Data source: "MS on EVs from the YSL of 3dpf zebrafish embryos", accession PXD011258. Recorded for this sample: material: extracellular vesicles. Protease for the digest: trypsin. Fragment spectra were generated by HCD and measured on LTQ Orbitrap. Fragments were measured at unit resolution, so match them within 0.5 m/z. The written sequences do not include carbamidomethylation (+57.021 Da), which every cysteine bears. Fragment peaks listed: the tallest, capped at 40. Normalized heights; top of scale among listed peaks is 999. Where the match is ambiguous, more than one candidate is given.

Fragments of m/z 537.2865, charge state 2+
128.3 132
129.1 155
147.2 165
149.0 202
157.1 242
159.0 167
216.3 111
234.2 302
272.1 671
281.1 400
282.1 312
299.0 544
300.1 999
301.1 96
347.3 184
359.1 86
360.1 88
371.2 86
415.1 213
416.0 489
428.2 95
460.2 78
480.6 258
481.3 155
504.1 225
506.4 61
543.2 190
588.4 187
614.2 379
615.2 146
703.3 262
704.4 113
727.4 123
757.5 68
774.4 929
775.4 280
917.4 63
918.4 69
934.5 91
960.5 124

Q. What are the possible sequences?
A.
1. (+26)-ICADGALLSK (90%)

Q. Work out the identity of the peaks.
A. y1-H2O at 129.1; y1 at 147.2; y2 at 234.2; a2 at 272.1; b2 at 300.1; y3 at 347.3; b3 at 371.2; y4 at 460.2; b5 at 543.2; y6 at 588.4; b6 at 614.2; b6 13C at 615.2; y7 at 703.3; y7 13C at 704.4; b7 at 727.4; y8-NH3 at 757.5; y8 at 774.4; y8 13C at 775.4; y9-NH3 at 917.4; y9 at 934.5

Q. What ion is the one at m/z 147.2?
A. Peak at m/z 147.2, assigned y1: the last residue (K), charge 1+.

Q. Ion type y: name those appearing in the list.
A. y1, y2, y3, y4, y6, y7, y8 and y9.

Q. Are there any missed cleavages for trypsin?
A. There are none.